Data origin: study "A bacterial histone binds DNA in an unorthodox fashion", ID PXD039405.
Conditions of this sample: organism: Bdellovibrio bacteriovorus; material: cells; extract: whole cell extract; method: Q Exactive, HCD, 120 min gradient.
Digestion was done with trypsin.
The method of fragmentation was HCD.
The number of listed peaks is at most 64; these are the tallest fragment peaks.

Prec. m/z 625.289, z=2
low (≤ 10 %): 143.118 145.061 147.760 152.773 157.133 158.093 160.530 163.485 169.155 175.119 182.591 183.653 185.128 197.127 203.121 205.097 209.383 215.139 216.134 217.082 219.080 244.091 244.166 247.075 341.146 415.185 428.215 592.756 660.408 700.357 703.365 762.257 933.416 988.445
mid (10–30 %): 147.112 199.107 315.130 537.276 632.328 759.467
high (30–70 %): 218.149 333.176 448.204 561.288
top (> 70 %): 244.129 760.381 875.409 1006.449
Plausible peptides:
1) SGVMDGAALDDAK (99%)
Modifications: none | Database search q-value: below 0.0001 | From protein: Large ribosomal subunit protein uL10 (rplJ, Q6MJ05) | Position in protein: 117-129 | Species: Bdellovibrio bacteriovorus | Measured neutral mass: 1248.563 Da
Labelled peaks: 145.061 = b2 | 147.112 = y1 | 157.133 = internal AL-CO | 185.128 = internal AL | 216.134 = a3 | 218.149 = y2 | 219.080 = internal MD-CO | 244.091 = internal DGA | 244.129 = b3 | 247.075 = internal MD | 315.130 = internal DGAA | 333.176 = y3 | 448.204 = y4 | 561.288 = y5 | 632.328 = y6 | 703.365 = y7 | 760.381 = y8 | 875.409 = y9 | 988.445 = y10-H2O | 1006.449 = y10